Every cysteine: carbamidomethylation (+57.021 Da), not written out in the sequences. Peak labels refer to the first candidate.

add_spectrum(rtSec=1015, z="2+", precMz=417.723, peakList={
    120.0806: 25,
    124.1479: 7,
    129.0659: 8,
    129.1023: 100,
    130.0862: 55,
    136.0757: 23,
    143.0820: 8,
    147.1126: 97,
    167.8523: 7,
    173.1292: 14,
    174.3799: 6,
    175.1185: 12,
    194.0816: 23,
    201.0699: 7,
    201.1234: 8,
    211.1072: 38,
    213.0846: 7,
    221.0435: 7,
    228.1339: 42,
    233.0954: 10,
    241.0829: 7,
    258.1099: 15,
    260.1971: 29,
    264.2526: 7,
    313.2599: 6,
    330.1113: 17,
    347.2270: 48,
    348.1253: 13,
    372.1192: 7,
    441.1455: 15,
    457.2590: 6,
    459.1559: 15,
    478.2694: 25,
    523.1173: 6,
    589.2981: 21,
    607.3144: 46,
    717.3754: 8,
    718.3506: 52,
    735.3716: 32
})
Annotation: 147.1126 y1, 260.1971 y2, 347.2270 y3, 478.2694 y4, 607.3144 y5, 735.3716 y6, 228.1339 b2, 129.1023 y1-H2O, 130.0862 y1-NH3, 589.2981 y5-H2O, 718.3506 y6-NH3, 211.1072 b2-NH3, 173.1292 int(SL-CO), 201.1234 int(SL), 258.1099 int(QE), 330.1113 int(EMS-H2O), 348.1253 int(EMS)
First choice: VQEMSLK, 99%
Mods: none; Molecular formula: C35H63N9O12S; Monoisotopic mass: 833.4317 Da; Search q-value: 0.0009; Order not shown by the fragments: none

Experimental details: For digestion, trypsin was used. Spectra were acquired by HCD fragmentation; the instrument was Q Exactive HF.